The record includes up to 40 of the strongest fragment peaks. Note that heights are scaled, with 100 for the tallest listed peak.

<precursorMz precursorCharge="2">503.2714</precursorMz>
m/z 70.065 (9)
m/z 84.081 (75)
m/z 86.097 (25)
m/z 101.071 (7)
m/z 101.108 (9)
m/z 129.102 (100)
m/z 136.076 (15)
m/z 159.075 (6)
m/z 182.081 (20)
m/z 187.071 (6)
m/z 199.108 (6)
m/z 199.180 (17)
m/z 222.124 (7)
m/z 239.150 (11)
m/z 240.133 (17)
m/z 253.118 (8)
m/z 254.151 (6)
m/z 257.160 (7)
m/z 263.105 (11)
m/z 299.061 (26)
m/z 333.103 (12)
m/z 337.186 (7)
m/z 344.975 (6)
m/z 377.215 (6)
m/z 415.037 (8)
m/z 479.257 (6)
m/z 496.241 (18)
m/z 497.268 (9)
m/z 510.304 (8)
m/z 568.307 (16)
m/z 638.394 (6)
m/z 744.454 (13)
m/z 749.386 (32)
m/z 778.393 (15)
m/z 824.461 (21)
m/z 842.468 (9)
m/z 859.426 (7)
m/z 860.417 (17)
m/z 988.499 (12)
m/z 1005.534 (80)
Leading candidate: KQGPVKDAY
Probability correct: 99%
PTMs: none | Molecular formula: C45H72N12O14 | Calculated monoisotopic mass: 1004.5291 Da | Error: -0.8 ppm | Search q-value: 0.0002 | Neutral mass: 1004.528 Da | Stretches of unproven order: K1-Q2, G3-V5
Interpreted peaks: 182.08 y1, 253.12 y2, 496.24 y4, 749.39 y7, 257.16 b2, 510.30 b5, 638.39 b6, 377.22 b7++, 824.46 b8, 859.43 y8-H2O, 860.42 y8-NH3, 239.15 b2-H2O, 240.13 b2-NH3, 101.11 a1, 1005.53 parent, 254.15 int. GPV, 70.07 Imm-P, 84.08 Imm-K-NH3, 101.07 Imm-Q, 136.08 Imm-Y

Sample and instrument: Material from Homo sapiens was analysed. Sample details: extract: MHC class I immunoprecipitated peptides. Enzyme field: none; sample not digested. The data come from orbitrap.